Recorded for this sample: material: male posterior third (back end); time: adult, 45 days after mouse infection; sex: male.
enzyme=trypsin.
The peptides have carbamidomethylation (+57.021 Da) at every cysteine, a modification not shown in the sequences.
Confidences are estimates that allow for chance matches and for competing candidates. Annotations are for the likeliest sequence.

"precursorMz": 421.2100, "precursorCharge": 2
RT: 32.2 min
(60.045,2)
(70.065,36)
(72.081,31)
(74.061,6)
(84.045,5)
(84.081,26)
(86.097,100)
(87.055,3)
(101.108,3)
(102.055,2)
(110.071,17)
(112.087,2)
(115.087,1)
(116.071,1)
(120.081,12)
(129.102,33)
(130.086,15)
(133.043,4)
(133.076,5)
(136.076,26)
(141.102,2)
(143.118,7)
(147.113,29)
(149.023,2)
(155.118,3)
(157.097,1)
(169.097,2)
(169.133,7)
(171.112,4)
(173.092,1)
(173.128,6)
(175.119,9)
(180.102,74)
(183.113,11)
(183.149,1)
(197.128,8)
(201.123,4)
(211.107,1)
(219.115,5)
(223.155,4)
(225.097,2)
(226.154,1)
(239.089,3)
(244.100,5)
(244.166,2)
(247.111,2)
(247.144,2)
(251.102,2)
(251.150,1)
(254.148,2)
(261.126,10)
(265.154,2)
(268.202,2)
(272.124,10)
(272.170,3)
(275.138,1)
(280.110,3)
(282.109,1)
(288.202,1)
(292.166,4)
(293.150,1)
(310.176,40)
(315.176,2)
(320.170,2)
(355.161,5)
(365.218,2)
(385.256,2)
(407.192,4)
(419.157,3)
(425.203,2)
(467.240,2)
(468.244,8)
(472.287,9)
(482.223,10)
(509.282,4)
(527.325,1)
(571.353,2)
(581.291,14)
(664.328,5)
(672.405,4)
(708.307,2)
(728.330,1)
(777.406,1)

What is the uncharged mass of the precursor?
Neutral mass: 840.405 Da; formula: (m/z − 1.00728) × 2.

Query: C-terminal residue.
K (lysine).

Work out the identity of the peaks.
147.113 → y1 +K
310.176 → y2 +Y
425.203 → y3 +D
482.223 → y4 +G
581.291 → y5 +V
728.330 → y6 +M(+15.99)
261.126 → b2 +LM(+15.99)
129.102 → y1-H2O
130.086 → y1-NH3
292.166 → y2-H2O
293.150 → y2-NH3
407.192 → y3-H2O
664.328 → y6-CH4SO
197.128 → b2-CH4SO
468.244 → b5-CH4SO
157.097 → VG internal
219.115 → M(+15.99)V-CO internal
247.111 → M(+15.99)V internal
272.124 → VGD internal
419.157 → M(+15.99)VGD internal
72.081 → Imm-V
84.081 → Imm-K-NH3
86.097 → Imm-L/I
101.108 → Imm-K
136.076 → Imm-Y

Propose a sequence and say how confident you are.
LM(+15.99)VGDYK
Probability correct: 99%
Close rivals: none

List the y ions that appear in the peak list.
y1, y2, y3, y4, y5 and y6.

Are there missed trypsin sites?
There are none.

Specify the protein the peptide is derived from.
Membrane attack complex inhibition factor (G4VAS6), residues 54 to 60.

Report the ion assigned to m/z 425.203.
m/z 425.203 represents y3, namely the last 3 residues (DYK), charge 1+.